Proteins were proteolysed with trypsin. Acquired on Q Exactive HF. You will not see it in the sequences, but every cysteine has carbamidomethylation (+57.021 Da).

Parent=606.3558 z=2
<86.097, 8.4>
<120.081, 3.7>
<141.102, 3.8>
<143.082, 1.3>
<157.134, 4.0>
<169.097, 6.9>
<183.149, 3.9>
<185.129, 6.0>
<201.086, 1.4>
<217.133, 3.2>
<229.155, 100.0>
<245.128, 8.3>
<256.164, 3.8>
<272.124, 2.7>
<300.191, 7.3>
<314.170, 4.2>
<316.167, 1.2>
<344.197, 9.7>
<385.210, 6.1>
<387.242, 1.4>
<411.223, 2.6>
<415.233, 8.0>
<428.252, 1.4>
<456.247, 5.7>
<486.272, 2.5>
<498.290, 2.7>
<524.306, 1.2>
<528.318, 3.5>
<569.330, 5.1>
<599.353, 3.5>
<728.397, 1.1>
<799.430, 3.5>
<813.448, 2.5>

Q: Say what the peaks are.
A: immonium L/I = 86.097; immonium F = 120.081; internal AP-CO = 141.102; internal AA = 143.082; a2 = 157.134; internal AP = 169.097; b2 = 185.129; internal AE = 201.086; internal PF-CO = 217.133; y2 = 229.155; internal PF = 245.128; b3 = 256.164; internal AAE = 272.124; y3 = 300.191; internal AEL = 314.170; internal APF = 316.167; internal PFV = 344.197; b4 = 385.210; internal ELAP = 411.223; internal APFV = 415.233; b5 = 498.290; b6 = 569.330; b8 = 813.448

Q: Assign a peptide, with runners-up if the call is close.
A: LAAELAPFVAPI (0.99)

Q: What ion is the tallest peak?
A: m/z 229.155 corresponds to y2, i.e. the last 2 residues (PI), charge 1+.

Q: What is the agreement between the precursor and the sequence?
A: +0.7 ppm, based on a calculated m/z of 606.3554.

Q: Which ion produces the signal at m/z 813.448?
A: The ion observed at m/z 813.448 is b8. It represents the first 8 residues (LAAELAPF), charge 1+.